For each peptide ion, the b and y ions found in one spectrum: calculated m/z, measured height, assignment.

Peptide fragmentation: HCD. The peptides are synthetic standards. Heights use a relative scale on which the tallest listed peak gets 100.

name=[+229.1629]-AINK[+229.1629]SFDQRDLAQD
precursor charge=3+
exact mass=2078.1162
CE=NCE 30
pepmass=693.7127
- mz: 262.10; rel: 3; ion: y2
- mz: 301.21; rel: 4; ion: b1
- mz: 333.14; rel: 1; ion: y3
- mz: 414.29; rel: 2; ion: b2
- mz: 443.30; rel: 4; ion: b4 2+
- mz: 486.82; rel: 3; ion: b5 2+
- mz: 560.35; rel: 5; ion: b6 2+
- mz: 617.86; rel: 100; ion: b7 2+
- mz: 681.89; rel: 3; ion: b8 2+
- mz: 817.46; rel: 3; ion: b10 2+
- mz: 833.42; rel: 3; ion: y12 2+
- mz: 845.41; rel: 31; ion: y7
- mz: 874.00; rel: 2; ion: b11 2+
- mz: 889.97; rel: 4; ion: y13 2+
- mz: 909.52; rel: 5; ion: b12 2+
- mz: 1194.54; rel: 1; ion: y10

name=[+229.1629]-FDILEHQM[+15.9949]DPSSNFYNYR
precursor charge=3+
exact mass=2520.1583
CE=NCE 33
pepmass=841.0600
- mz: 175.12; rel: 13; ion: y1
- mz: 338.18; rel: 7; ion: y2
- mz: 377.24; rel: 5; ion: b1
- mz: 452.23; rel: 10; ion: y3
- mz: 492.27; rel: 38; ion: b2
- mz: 492.77; rel: 52; ion: b6 2+
- mz: 556.80; rel: 69; ion: b7 2+
- mz: 574.26; rel: 10; ion: y9 2+
- mz: 605.35; rel: 30; ion: b3
- mz: 615.29; rel: 11; ion: y4
- mz: 630.32; rel: 17; ion: b8 2+
- mz: 631.78; rel: 2; ion: y10 2+
- mz: 687.83; rel: 50; ion: b9 2+
- mz: 718.43; rel: 33; ion: b4
- mz: 736.36; rel: 1; ion: b10 2+
- mz: 762.36; rel: 9; ion: y5
- mz: 779.87; rel: 2; ion: b11 2+
- mz: 823.39; rel: 2; ion: b12 2+
- mz: 837.85; rel: 7; ion: y13 2+
- mz: 847.48; rel: 93; ion: b5
- mz: 876.40; rel: 9; ion: y6
- mz: 880.41; rel: 6; ion: b13 2+
- mz: 953.95; rel: 2; ion: b14 2+
- mz: 963.43; rel: 11; ion: y7
- mz: 984.54; rel: 20; ion: b6
- mz: 1015.46; rel: 1; ion: y16 2+
- mz: 1050.46; rel: 8; ion: y8
- mz: 1092.50; rel: 1; ion: b16 2+
- mz: 1112.59; rel: 2; ion: b7
- mz: 1147.52; rel: 100; ion: y9
- mz: 1262.54; rel: 14; ion: y10
- mz: 1374.66; rel: 2; ion: b9
- mz: 1409.58; rel: 4; ion: y11
- mz: 1537.64; rel: 1; ion: y12

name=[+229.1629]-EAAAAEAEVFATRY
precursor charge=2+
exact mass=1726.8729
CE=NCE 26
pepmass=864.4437
- mz: 338.18; rel: 9; ion: y2
- mz: 359.21; rel: 80; ion: b1
- mz: 430.25; rel: 61; ion: b2
- mz: 501.29; rel: 75; ion: b3
- mz: 510.27; rel: 12; ion: y4
- mz: 572.32; rel: 67; ion: b4
- mz: 643.36; rel: 39; ion: b5
- mz: 657.34; rel: 20; ion: y5
- mz: 756.40; rel: 55; ion: y6
- mz: 772.40; rel: 60; ion: b6
- mz: 773.91; rel: 100; ion: b13 2+
- mz: 843.44; rel: 39; ion: b7
- mz: 885.45; rel: 15; ion: y7
- mz: 956.48; rel: 50; ion: y8
- mz: 972.48; rel: 54; ion: b8
- mz: 1071.55; rel: 22; ion: b9
- mz: 1085.53; rel: 20; ion: y9
- mz: 1156.56; rel: 31; ion: y10
- mz: 1218.62; rel: 12; ion: b10
- mz: 1227.60; rel: 34; ion: y11
- mz: 1289.66; rel: 12; ion: b11
- mz: 1298.64; rel: 22; ion: y12
- mz: 1369.67; rel: 30; ion: y13

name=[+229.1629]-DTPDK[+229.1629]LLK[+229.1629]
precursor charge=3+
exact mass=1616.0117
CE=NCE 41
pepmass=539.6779
- mz: 345.20; rel: 89; ion: b1
- mz: 376.28; rel: 64; ion: y1
- mz: 446.24; rel: 43; ion: b2
- mz: 480.35; rel: 100; ion: y4 2+
- mz: 489.36; rel: 46; ion: y2
- mz: 508.29; rel: 22; ion: b5 2+
- mz: 537.87; rel: 6; ion: y5 2+
- mz: 564.84; rel: 22; ion: b6 2+
- mz: 586.39; rel: 48; ion: y6 2+
- mz: 602.44; rel: 28; ion: y3
- mz: 621.38; rel: 16; ion: b7 2+
- mz: 636.92; rel: 51; ion: y7 2+
- mz: 658.32; rel: 78; ion: b4
- mz: 1074.73; rel: 3; ion: y5
- mz: 1128.67; rel: 1; ion: b6
- mz: 1171.78; rel: 2; ion: y6

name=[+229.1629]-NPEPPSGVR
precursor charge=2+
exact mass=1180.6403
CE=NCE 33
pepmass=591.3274
- mz: 175.12; rel: 36; ion: y1
- mz: 274.19; rel: 1; ion: y2
- mz: 306.68; rel: 5; ion: y6 2+
- mz: 331.21; rel: 2; ion: y3
- mz: 344.21; rel: 100; ion: b1
- mz: 418.24; rel: 1; ion: y4
- mz: 419.72; rel: 1; ion: y8 2+
- mz: 441.27; rel: 3; ion: b2
- mz: 515.29; rel: 3; ion: y5
- mz: 570.31; rel: 94; ion: b3
- mz: 612.35; rel: 93; ion: y6
- mz: 667.36; rel: 3; ion: b4
- mz: 741.39; rel: 2; ion: y7
- mz: 838.44; rel: 45; ion: y8
- mz: 851.45; rel: 3; ion: b6
- mz: 908.47; rel: 8; ion: b7
- mz: 1007.54; rel: 7; ion: b8

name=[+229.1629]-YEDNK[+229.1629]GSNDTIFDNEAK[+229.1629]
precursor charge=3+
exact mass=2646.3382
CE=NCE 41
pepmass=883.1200
- mz: 376.28; rel: 73; ion: y1
- mz: 393.23; rel: 34; ion: b1
- mz: 447.31; rel: 70; ion: y2
- mz: 522.28; rel: 29; ion: b2
- mz: 554.81; rel: 8; ion: b5 2+
- mz: 576.36; rel: 20; ion: y3
- mz: 583.32; rel: 6; ion: b6 2+
- mz: 583.82; rel: 2; ion: y8 2+
- mz: 626.83; rel: 7; ion: b7 2+
- mz: 637.30; rel: 85; ion: b3
- mz: 683.85; rel: 12; ion: b8 2+
- mz: 690.40; rel: 55; ion: y4
- mz: 741.37; rel: 100; ion: b9 2+
- mz: 741.87; rel: 59; ion: y11 2+
- mz: 751.35; rel: 17; ion: b4
- mz: 770.38; rel: 11; ion: y12 2+
- mz: 791.89; rel: 21; ion: b10 2+
- mz: 805.43; rel: 23; ion: y5
- mz: 848.43; rel: 6; ion: b11 2+
- mz: 921.97; rel: 2; ion: b12 2+
- mz: 952.49; rel: 30; ion: y6
- mz: 979.48; rel: 7; ion: b13 2+
- mz: 1006.03; rel: 2; ion: y14 2+
- mz: 1036.50; rel: 2; ion: b14 2+
- mz: 1065.58; rel: 7; ion: y7
- mz: 1108.60; rel: 2; ion: b5
- mz: 1166.63; rel: 9; ion: y8
- mz: 1281.65; rel: 2; ion: y9
- mz: 1481.73; rel: 5; ion: b9
- mz: 1482.73; rel: 4; ion: y11
- mz: 1539.75; rel: 3; ion: y12